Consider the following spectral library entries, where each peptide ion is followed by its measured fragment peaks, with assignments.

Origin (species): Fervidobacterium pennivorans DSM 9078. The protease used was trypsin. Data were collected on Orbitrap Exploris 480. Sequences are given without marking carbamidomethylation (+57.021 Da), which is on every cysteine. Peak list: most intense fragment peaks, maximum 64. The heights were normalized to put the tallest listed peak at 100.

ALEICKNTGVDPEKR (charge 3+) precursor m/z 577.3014
<pre>
> 120.081 <6%>
> 129.102 <53%>
> 130.086 <5%>
> 133.043 <10%> [immonium C(cam)]
> 136.075 <5%>
> 147.113 <22%>
> 157.134 <100%> [a2]
> 175.119 <19%> [y1]
> 185.129 <47%> [b2]
> 185.165 <57%>
> 209.140 <6%>
> 213.160 <23%>
> 214.119 <14%>
> 215.139 <17%> [internal-LE-CO]
> 226.546 <7%>
> 234.145 <11%>
> 243.134 <13%> [internal-LE]
> 265.158 <27%> [y4^2+]
> 271.121 <5%>
> 278.153 <21%>
> 283.140 <17%>
> 289.133 <13%> [internal-CK]
> 301.151 <39%>
> 303.214 <23%> [y2]
> 314.171 <16%> [b3]
> 322.673 <5%> [y5^2+]
> 339.167 <5%>
> 356.193 <6%>
> 365.185 <44%>
> 381.214 <5%>
> 404.195 <4%>
> 414.181 <10%>
> 479.228 <19%>
> 490.197 <5%>
> 495.255 <6%>
> 529.309 <85%> [y4]
> 560.286 <13%>
> 561.271 <12%>
> 572.310 <9%> [y10^2+]
> 643.813 <5%> [y11-NH3^2+]
> 644.334 <20%> [y5]
> 646.349 <5%>
> 652.324 <18%> [y11^2+]
> 697.316 <8%>
> 708.867 <12%> [y12^2+]
> 743.404 <6%> [y6]
> 764.385 <10%> [y13-H2O^2+]
> 764.880 <13%> [y13-NH3^2+]
> 773.389 <20%> [y13^2+]
> 775.339 <6%>
> 793.426 <8%>
> 800.428 <16%> [y7]
> 811.357 <20%>
> 901.473 <13%> [y8]
> 916.388 <9%>
> 922.377 <9%>
> 923.376 <9%>
> 940.401 <38%>
> 999.465 <5%>
> 1015.515 <22%> [y9]
> 1017.484 <9%>
> 1018.469 <4%>
> 1053.488 <9%>
> 1143.614 <6%> [y10]
</pre>
Estimated confidence: 99%

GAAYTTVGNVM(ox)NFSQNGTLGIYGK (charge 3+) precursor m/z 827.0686
<pre>
> 120.081 <52%> [immonium F]
> 129.066 <39%> [b2]
> 129.102 <25%> [y1-H2O]
> 130.087 <8%> [y1-NH3]
> 133.042 <7%>
> 136.076 <99%> [immonium Y]
> 147.113 <19%> [y1]
> 155.082 <30%>
> 166.086 <9%>
> 172.071 <9%> [internal-GN]
> 173.128 <7%>
> 175.119 <11%>
> 185.092 <7%>
> 186.124 <12%> [y2-H2O]
> 199.181 <12%>
> 200.103 <59%> [b3]
> 204.134 <63%> [y2]
> 207.113 <17%>
> 216.098 <10%> [internal-SQ]
> 226.552 <47%>
> 230.112 <10%>
> 234.123 <7%>
> 247.109 <9%> [internal-VM(ox)]
> 262.086 <12%> [internal-M(ox)N]
> 265.118 <11%> [internal-YT]
> 271.141 <20%> [internal-VGN]
> 272.070 <13%>
> 301.151 <10%>
> 318.145 <14%>
> 335.171 <27%> [a4]
> 348.155 <7%>
> 361.153 <8%> [internal-NVM(ox)]
> 363.165 <13%> [b4]
> 367.198 <100%> [y3]
> 384.187 <8%>
> 436.220 <11%> [a5]
> 446.204 <8%> [b5-H2O]
> 464.213 <11%> [b5]
> 480.282 <14%> [y4]
> 515.194 <7%>
> 529.242 <7%>
> 531.267 <14%>
> 537.306 <53%> [y5]
> 547.251 <13%> [b6-H2O]
> 628.309 <12%>
> 646.314 <12%> [b7-H2O]
> 650.391 <26%> [y6]
> 679.286 <12%>
> 751.432 <9%> [y7]
> 808.454 <41%> [y8]
> 817.382 <11%> [b9-H2O]
> 905.479 <8%> [y9-NH3]
> 917.458 <8%>
> 922.502 <38%> [y9]
> 934.457 <7%> [b10]
> 1033.531 <18%> [y10-NH3]
> 1050.555 <20%> [y10]
> 1119.569 <7%> [y11-H2O]
> 1120.568 <14%> [y11-NH3]
> 1137.593 <53%> [y11]
> 1284.646 <11%> [y12]
> 1381.680 <9%> [y13-NH3]
> 1398.694 <15%> [y13]
> 1399.693 <17%> [y13 M+1]
</pre>
Estimated confidence: 99%